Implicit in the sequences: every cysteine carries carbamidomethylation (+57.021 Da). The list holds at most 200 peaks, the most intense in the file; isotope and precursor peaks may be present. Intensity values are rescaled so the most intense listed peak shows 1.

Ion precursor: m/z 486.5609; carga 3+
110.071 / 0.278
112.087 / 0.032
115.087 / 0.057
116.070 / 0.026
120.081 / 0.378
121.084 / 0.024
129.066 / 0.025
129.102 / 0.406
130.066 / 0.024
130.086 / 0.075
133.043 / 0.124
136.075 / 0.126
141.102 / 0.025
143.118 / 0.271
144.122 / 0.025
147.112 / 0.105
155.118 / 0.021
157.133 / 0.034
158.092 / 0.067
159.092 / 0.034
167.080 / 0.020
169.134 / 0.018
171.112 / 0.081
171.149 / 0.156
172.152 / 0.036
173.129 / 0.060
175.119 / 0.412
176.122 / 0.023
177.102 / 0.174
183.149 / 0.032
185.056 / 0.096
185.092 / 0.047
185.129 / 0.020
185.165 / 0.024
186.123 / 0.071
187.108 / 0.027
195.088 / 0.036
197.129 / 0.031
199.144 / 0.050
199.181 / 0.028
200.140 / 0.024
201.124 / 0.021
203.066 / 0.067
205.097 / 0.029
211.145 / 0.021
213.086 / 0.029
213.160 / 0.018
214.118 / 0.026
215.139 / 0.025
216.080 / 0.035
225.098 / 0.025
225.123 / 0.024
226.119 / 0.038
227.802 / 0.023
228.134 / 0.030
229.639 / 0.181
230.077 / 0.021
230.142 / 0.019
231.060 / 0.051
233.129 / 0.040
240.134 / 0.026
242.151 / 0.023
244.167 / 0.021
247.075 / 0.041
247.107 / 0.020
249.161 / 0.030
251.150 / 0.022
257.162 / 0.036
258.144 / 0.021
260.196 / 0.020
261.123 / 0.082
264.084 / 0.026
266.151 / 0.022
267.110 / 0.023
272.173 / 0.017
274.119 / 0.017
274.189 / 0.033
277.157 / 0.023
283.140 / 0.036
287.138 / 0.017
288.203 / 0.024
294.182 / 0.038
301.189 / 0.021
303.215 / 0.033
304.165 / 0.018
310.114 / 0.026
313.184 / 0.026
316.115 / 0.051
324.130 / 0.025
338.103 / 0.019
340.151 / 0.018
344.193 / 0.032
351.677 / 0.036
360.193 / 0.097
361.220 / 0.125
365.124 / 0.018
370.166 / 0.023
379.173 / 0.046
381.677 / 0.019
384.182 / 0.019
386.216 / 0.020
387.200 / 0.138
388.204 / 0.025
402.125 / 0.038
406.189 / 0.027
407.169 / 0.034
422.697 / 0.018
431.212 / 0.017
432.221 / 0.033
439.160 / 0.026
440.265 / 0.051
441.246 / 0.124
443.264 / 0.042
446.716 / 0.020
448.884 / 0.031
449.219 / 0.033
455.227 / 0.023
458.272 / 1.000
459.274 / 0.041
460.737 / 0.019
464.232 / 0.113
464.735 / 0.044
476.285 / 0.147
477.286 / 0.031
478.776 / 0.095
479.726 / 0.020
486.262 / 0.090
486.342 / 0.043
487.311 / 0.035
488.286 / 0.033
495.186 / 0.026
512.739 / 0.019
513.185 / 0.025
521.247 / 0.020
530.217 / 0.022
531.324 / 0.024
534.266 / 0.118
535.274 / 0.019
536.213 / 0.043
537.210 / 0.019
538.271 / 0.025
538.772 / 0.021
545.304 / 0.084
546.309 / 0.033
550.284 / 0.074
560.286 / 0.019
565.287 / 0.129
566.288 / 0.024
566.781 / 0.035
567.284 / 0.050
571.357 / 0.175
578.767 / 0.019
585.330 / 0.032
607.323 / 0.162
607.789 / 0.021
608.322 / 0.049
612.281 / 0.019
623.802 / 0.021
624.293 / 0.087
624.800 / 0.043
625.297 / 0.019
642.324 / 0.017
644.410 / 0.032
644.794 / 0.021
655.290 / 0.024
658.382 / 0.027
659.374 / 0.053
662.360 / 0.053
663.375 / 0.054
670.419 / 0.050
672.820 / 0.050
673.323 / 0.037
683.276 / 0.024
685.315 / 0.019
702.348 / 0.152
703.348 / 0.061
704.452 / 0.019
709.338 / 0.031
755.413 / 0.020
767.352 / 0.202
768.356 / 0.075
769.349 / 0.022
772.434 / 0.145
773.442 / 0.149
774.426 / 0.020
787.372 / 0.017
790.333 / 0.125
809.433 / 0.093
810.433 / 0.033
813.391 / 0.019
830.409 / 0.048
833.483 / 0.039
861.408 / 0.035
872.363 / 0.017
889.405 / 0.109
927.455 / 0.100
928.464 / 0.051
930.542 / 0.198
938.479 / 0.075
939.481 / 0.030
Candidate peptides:
  AVMDNPQHGFWR (prob. 0.99)
Modifications: none | Elemental formula: C65H92N20O17S | Theoretical neutral mass: 1456.6670 Da | Precursor mass error: -4.2 ppm | Intensity explained: 21% | Bonds covered: 7 of 11 | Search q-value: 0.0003 | Protein match: Torsin-2A (Tor2a, Q8R1J9) | Observed mass: 1456.661 Da
Peak assignments: 110.071 is immonium H; 112.087 is immonium R-NH3; 120.081 is immonium F; 121.084 is immonium F M+1; 143.118 is a2+; 144.122 is a2+ M+1; 158.092 is y1-NH3+; 159.092 is immonium W; 171.112 is b2+; 175.119 is y1+; 176.122 is y1+ M+1; 351.677 is y5++; 464.232 is y7++; 464.735 is y7++ M+1; 512.739 is y8-NH3++; 565.287 is y4+; 566.288 is y4+ M+1; 578.767 is y9++; 685.315 is y5-NH3+; 702.348 is y5+; 703.348 is y5+ M+1; 830.409 is y6+; 927.455 is y7+; 928.464 is y7+ M+1
Further peaks fit a co-eluting peptide: DDNGKPYVLPSVR (3+), giving 231.060 is b2+; 274.189 is y2+; 361.220 is y3+; 402.125 is b4+; 458.272 is y4+; 530.217 is b5+; 571.357 is y5+; 670.419 is y6+; 790.333 is b7+; 833.483 is y7+; 889.405 is b8+; 930.542 is y8+

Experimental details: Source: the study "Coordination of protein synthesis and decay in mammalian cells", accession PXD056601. The sample comes from Mus musculus. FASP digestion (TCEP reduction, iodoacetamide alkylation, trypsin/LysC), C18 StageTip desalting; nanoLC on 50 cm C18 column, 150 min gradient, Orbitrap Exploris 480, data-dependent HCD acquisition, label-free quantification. Digest: trypsin. Recorded with HCD fragmentation (instrument: Orbitrap Exploris 480).